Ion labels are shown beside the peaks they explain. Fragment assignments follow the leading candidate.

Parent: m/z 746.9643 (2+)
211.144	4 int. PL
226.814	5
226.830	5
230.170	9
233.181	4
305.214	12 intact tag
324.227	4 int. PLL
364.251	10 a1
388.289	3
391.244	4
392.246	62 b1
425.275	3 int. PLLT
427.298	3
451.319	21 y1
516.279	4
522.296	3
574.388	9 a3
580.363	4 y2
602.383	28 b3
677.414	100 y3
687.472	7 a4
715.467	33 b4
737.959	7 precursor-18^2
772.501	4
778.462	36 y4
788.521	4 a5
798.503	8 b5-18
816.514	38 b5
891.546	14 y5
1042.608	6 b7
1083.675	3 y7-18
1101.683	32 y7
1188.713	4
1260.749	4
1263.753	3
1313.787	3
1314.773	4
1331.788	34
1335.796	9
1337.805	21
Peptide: [+304.2071]-SPLLTPEK[+304.2071]
Posterior probability: 0.99
PTMs: a TMTpro tag on the N-terminus and a TMTpro tag on K8; Elemental formula: C56[13C]14H119N11[15N]4O19; Explained intensity: 78%; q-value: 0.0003

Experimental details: The proteins were cleaved with trypsin. Source instrument: Orbitrap Fusion Lumos.